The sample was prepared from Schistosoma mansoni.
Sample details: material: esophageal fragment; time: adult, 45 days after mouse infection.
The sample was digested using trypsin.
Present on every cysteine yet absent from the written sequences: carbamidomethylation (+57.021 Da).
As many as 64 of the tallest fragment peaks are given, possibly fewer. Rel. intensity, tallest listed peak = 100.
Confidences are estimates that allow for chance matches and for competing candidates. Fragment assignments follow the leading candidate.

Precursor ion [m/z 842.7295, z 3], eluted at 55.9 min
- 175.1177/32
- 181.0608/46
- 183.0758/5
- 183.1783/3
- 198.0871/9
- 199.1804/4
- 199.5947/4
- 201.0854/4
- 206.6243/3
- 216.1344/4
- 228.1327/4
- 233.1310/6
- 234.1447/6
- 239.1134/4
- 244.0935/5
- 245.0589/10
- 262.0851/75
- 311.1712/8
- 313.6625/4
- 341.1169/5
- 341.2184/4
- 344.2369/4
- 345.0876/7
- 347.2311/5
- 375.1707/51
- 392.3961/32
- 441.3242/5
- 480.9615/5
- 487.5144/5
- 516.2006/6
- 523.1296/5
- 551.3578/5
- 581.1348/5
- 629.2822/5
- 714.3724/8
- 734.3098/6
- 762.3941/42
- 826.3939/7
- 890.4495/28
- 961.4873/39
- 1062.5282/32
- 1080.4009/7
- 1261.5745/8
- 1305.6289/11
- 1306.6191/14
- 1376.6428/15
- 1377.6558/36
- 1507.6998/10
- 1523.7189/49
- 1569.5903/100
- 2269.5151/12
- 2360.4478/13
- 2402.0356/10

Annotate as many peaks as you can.
y1	175.1177
y6	762.3941
y7	890.4495
y8	961.4873
y9	1062.5282
y11	1305.6289
y12	1376.6428
y13	1523.7189
b2	262.0851
b3	375.1707
b2-CH4SO	198.0871
b2-NH3	245.0589
b3-CH4SO	311.1712
internal NE	244.0935
internal QLV	341.2184
internal FACH	516.2006

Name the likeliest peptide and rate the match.
NM[+15.9949]LLFACHFANETAQSCQLVR 99%

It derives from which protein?
Mitochondrial pyruvate carrier (G4VPA2), residues 71 to 91; the same sequence is also encoded elsewhere (other genes: 1).

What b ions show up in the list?
b2 and b3.